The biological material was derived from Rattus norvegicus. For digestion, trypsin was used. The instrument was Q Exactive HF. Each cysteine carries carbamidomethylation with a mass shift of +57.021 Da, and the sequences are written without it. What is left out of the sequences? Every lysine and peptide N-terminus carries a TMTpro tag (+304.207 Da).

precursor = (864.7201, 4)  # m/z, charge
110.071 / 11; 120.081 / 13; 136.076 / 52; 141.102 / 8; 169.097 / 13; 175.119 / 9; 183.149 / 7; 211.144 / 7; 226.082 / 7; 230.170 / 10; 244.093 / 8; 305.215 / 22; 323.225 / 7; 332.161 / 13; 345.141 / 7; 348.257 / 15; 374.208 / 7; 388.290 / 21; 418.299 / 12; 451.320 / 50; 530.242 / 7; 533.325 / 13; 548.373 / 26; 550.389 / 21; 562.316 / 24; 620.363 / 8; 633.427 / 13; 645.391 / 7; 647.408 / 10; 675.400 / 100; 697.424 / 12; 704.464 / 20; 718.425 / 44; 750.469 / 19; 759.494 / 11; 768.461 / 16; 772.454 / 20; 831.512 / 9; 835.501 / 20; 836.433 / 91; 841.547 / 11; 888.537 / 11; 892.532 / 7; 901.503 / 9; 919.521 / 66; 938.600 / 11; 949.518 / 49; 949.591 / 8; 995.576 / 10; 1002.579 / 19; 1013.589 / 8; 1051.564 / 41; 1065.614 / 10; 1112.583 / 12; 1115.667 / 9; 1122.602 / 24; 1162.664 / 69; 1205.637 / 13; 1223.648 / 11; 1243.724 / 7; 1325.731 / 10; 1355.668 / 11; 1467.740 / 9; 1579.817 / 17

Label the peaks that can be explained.
136.076 [Y immonium]; 175.119 [y(1)]; 305.215 [cleaved tag]; 332.161 [internal YPA]; 374.208 [internal YLP]; 418.299 [b(1)]; 533.325 [b(2)]; 620.363 [b(3)]; 718.425 [y(6)]; 831.512 [y(7)]; 836.433 [b(5)]; 949.518 [b(6)]; 1065.614 [y(9)]; 1112.583 [b(7)]; 1162.664 [y(10)]; 1325.731 [y(11)]; 1355.668 [b(9)]

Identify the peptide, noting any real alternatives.
* LDSTDIYNELKETYPAYLPLYVAR [0.99]

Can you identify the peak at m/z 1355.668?
m/z 1355.668 is labelled b(9), which refers to the first 9 residues (LDSTDIYNE), charge 1+.